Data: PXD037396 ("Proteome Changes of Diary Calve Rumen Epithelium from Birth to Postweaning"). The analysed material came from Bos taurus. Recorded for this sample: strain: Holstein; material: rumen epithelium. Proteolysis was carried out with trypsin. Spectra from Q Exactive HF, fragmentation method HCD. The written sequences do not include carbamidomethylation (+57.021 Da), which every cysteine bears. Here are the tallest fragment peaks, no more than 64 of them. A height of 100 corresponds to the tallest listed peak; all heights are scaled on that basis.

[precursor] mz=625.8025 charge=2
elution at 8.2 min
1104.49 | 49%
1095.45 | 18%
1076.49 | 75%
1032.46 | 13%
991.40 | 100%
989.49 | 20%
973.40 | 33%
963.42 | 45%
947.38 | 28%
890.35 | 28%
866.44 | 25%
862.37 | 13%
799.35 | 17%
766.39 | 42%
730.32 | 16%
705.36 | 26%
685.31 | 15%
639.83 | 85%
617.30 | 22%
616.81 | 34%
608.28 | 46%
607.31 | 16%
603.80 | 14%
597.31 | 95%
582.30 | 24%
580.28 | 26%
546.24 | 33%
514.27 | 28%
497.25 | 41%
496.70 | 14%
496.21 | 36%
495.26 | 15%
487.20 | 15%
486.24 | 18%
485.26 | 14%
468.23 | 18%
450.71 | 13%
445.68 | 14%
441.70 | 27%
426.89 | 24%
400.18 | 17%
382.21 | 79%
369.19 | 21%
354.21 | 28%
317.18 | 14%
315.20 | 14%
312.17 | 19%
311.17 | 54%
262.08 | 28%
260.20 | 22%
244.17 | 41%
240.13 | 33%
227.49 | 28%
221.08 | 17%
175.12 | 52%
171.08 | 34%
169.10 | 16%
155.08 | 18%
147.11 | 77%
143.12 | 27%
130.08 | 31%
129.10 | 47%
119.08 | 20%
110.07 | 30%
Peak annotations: 147.11 y1+ +K, 260.20 y2+ +I, 705.36 y6+, 989.49 y8+ +QR, 495.26 y8++, 262.08 b2+ +TC, 546.24 b4+ +QR, 730.32 b6+ +PS, 890.35 b7+ +C, 445.68 b7++, 991.40 b8+ +T, 496.21 b8++, 1104.49 b9+ +I, 129.10 y1-H2O+, 130.08 y1-NH3+, 973.40 b8-H2O+, 487.20 b8-H2O++, 1076.49 a9+, 617.30 prec-NH3++
Best hit: TCQRPSCTIK, probability 99%
Modified residues: only the fixed ones
Calculated mass: 1249.5907 Da
Precursor mass error: -0.2 ppm
Explained intensity: 34%
Bond coverage: 6 of 9
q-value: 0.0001
Measured neutral mass: 1249.590 Da
Stretches of unproven order: T1-C2, Q3-R4, P5-S6